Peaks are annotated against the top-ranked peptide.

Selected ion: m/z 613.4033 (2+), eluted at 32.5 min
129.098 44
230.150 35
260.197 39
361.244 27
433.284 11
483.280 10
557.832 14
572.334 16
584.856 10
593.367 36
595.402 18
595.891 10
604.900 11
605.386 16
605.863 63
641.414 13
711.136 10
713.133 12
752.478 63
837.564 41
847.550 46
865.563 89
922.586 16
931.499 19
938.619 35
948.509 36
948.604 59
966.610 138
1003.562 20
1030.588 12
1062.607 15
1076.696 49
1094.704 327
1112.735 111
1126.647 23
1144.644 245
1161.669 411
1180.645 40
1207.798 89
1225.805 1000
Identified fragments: y2 = 260.20; y3 = 361.24; b8^2+ = 433.28; b7 = 752.48; a8 = 837.56; b8-H2O = 847.55; b8 = 865.56; a9 = 938.62; b9-H2O = 948.60; b9 = 966.61; b10-H2O = 1076.70; b10 = 1094.70; p = 1225.81
Best candidate: LPRSLGKLTKL (prob. 0.99)
Bonds covered: 4 of 10
Protein's organism: Homo sapiens

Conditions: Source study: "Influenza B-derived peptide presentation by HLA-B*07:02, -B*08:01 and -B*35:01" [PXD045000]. Sample: Homo sapiens. Recorded for this sample: strain: C1R.B*07:02; material: B-lymphoblastoid cells; genotype: transfected with HLA-B*07:02; treatment: uninfected; extract: HLA class I peptides immunopurified with W6/32 antibody; fraction: pool 9. Which protease was used? None; the peptides were measured undigested. Acquisition was done on Q Exactive.